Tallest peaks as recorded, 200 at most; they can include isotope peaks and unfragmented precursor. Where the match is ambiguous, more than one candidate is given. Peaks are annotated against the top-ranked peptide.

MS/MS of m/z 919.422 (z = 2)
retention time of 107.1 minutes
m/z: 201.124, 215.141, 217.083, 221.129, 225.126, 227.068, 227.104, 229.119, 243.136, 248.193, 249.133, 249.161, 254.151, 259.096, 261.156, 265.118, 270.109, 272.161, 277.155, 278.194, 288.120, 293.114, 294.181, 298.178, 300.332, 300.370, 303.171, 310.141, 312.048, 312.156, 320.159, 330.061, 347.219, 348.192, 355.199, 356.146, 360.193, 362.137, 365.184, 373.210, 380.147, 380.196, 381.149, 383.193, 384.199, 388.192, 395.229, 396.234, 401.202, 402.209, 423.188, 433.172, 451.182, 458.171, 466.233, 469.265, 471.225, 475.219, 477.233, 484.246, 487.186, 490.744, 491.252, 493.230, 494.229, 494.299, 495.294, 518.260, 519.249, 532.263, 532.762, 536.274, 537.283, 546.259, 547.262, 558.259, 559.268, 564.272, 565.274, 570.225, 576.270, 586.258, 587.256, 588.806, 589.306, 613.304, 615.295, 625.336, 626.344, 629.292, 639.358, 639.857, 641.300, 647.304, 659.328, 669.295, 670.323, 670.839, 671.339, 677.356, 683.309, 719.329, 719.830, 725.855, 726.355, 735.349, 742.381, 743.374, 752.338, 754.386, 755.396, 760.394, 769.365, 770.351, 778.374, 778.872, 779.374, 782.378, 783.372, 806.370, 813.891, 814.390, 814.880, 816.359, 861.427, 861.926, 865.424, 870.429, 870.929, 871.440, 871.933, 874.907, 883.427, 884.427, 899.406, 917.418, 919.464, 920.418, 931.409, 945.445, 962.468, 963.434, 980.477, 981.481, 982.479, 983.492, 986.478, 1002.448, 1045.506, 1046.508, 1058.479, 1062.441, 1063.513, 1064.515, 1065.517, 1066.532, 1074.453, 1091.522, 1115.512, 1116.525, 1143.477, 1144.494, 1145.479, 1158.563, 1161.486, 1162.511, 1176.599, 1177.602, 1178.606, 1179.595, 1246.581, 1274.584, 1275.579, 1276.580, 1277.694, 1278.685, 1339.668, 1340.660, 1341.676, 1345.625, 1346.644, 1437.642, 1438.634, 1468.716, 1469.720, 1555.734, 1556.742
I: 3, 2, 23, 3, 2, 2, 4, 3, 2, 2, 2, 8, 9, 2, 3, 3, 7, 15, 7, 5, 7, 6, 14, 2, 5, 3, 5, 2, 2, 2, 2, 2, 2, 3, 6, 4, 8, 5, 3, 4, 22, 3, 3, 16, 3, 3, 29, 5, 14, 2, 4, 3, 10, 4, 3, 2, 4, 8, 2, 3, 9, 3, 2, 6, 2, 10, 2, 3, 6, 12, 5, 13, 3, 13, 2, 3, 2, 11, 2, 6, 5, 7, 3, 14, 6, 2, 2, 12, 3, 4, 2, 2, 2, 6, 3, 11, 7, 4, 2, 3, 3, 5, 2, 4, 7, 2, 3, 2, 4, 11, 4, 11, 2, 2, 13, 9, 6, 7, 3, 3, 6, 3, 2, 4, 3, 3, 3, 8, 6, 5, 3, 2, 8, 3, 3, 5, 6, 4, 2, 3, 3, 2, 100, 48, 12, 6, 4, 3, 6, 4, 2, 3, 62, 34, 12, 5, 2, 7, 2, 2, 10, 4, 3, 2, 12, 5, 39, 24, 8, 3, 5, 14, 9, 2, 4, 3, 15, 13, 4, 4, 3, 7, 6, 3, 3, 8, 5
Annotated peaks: 294.181 y2 +FK; 395.229 y3 +T; 494.299 y4 +V; 625.336 y5 +M; 754.386 y6 +E; 883.427 y7 +E; 980.477 y8 +P; 490.744 y8^2; 1161.486 y9 +T(ph); 1274.584 y10 +L; 1437.642 y11 +Y; 719.329 y11^2; 272.161 b3 +LAS; 401.202 b4 +E; 564.272 b5 +Y; 677.356 b6 +L; 277.155 y2-17; 865.424 y7-18; 962.468 y8-18; 963.434 y8-17; 1063.513 y9-98; 1143.477 y9-18; 532.263 y9-98^2; 1176.599 y10-98; 588.806 y10-98^2; 1339.668 y11-98; 670.323 y11-98^2; 1468.716 y12-98; 1555.734 y13-98; 778.374 y13-98^2; 813.891 y14-98^2; 254.151 b3-18; 383.193 b4-18; 546.259 b5-18; 659.328 b6-18; 760.394 b7-98; 986.478 b9-98; 1115.512 b10-98; 1246.581 b11-98; 1345.625 b12-98; 373.210 a4; 536.274 a5; 870.429 precursor-98^2; 201.124 int. VT; 217.083 int. SE; 227.104 int. PE; 259.096 int. EE; 265.118 int. EY-28; 270.109 int. ASE-18; 288.120 int. ASE; 293.114 int. EY; 348.192 int. VTF; 356.146 int. PEE; 362.137 int. SEY-18; 380.147 int. SEY; 451.182 int. ASEY; 458.171 int. YLT(ph); 487.186 int. PEEM; 493.230 int. SEYL; 586.258 int. PEEMV; 381.149 int. SEY iso1; 384.199 b4-18 iso1; 396.234 y3 iso1; 402.209 b4 iso1; 494.229 int. SEYL iso1; 532.762 y9-98^2 iso1; 547.262 b5-18 iso1; 565.274 b5 iso1; 589.306 y10-98^2 iso1; 626.344 y5 iso1; 719.830 y11^2 iso1; 755.396 y6 iso1; 778.872 y13-98^2 iso1; 779.374 y13-98^2 iso2; 814.390 y14-98^2 iso1; 870.929 precursor-98^2 iso1; 884.427 y7 iso1; 981.481 y8 iso1; 982.479 y8 iso2; 1064.515 y9-98 iso1; 1065.517 y9-98 iso2; 1116.525 b10-98 iso1; 1177.602 y10-98 iso1; 1178.606 y10-98 iso2; 1275.579 y10 iso1; 1276.580 y10 iso2; 1340.660 y11-98 iso1; 1438.634 y11 iso1; 1469.720 y12-98 iso1; 1556.742 y13-98 iso1
Leading candidate: LASEYLT(ph)PEEMVTFK
Posterior probability: 99%
Not ruled out: -
Elemental formula: C80H125N16O29PS; Calculated mass: 1836.8257 Da; Source protein: U4/U6.U5 tri-snRNP-associated protein 1 (SART1, O43290); Protein positions: 386-400; Protein's organism: Homo sapiens; Precursor neutral mass: 1836.829 Da; Stretches of unproven order: L1-S3, F14-K15

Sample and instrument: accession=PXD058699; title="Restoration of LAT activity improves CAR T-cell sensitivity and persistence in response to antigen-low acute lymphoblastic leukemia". Organism(s): Homo sapiens. Peptides were produced with trypsin as the protease. Fragmentation by HCD; spectra measured on Q Exactive HF-X.